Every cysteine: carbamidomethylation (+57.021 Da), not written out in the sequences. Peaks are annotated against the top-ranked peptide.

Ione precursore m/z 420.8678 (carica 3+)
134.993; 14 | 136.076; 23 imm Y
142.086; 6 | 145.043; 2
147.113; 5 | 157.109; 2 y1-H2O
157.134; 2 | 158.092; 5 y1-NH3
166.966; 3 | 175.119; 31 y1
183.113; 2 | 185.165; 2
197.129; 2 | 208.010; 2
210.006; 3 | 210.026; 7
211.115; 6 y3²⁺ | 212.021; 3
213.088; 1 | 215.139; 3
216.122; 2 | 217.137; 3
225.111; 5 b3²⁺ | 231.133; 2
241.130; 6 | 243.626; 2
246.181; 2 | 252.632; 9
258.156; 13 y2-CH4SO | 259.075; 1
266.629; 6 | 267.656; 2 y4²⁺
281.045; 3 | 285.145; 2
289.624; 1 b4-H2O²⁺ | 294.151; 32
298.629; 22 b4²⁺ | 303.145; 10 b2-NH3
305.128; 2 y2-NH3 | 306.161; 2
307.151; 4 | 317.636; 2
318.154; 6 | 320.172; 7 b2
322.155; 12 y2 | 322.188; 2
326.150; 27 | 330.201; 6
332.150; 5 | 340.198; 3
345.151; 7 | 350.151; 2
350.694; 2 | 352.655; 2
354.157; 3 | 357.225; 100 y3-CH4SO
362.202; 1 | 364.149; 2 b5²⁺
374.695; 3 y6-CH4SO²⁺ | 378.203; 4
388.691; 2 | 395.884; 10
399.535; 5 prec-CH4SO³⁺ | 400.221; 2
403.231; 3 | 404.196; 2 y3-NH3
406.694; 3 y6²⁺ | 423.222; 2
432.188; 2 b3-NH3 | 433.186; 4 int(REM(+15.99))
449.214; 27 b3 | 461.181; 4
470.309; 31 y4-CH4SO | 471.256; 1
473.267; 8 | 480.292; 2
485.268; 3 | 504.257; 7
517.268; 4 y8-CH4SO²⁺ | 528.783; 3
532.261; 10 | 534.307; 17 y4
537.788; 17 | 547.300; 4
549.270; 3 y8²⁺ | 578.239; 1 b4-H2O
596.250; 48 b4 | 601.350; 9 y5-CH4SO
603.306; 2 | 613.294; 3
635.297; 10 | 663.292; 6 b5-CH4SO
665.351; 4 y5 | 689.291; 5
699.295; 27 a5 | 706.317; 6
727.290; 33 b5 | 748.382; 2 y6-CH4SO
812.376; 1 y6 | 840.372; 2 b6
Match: YREM(+15.99)MIVM(+15.99)R - 99%
Molecular formula: C52H89N15O15S3; Calculated monoisotopic mass: 1259.5825 Da; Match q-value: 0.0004; Protein match: DNA repair protein RAD50 (RAD50, Q92878)

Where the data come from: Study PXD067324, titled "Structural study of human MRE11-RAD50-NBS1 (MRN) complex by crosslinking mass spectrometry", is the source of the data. Sample source (organism): Homo sapiens. Experimental condition: material: purified recombinant MRN complex with ATM and DNA; strain: Expi293F (expression host); treatment: BS3 crosslinking with 80 bp dsDNA, ATP and ATM; extract: in-gel trypsin digest. Digestion of the proteins employed trypsin. Spectra were acquired on Orbitrap Exploris 480. These are deconvoluted peaks, so an ion of higher charge, the precursor included, can appear at its 1+ m/z.